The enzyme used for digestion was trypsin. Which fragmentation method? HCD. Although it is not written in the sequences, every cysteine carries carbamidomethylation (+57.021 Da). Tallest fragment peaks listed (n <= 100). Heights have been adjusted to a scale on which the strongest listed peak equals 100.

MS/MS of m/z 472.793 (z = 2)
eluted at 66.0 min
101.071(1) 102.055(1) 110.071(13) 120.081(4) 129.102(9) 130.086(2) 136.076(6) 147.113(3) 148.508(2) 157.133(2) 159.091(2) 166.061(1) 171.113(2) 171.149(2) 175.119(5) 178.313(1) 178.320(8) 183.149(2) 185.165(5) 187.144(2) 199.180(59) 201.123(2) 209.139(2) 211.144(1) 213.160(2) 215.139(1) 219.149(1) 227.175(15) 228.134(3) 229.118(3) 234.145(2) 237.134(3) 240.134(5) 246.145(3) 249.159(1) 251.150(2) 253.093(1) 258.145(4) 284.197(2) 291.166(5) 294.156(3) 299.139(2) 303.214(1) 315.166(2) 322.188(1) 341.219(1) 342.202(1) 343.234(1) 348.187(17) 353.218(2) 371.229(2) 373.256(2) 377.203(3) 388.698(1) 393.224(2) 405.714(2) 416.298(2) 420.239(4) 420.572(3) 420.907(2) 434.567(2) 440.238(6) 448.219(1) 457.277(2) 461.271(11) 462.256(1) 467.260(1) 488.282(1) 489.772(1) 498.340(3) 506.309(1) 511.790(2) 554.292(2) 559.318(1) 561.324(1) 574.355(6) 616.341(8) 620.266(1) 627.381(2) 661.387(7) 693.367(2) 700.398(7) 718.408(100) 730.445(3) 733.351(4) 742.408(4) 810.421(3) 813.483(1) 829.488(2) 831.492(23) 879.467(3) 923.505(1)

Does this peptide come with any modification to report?
No, none to report.

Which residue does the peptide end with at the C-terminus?
Lysine (K)

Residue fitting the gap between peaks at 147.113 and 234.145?
Subtraction gives 87.032, which matches the residue mass of serine (S) (87.032).

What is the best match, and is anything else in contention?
{"LLGSLLGGSK": "very high"}

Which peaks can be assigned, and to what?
[(129.10, "y1-H2O"), (130.09, "y1-NH3"), (147.11, "y1"), (171.11, "internal-LG"), (199.18, "a2"), (201.12, "internal-SL"), (227.18, "b2"), (228.13, "internal-LGG"), (234.15, "y2"), (240.13, "internal-LGS-H2O"), (258.15, "internal-LGS"), (284.20, "b3"), (291.17, "y3"), (315.17, "internal-LGGS"), (341.22, "internal-LLGG"), (343.23, "a4"), (348.19, "y4"), (353.22, "b4-H2O"), (371.23, "b4"), (461.27, "y5"), (574.36, "y6"), (661.39, "y7"), (700.40, "y8-H2O"), (718.41, "y8"), (813.48, "y9-H2O"), (831.49, "y9")]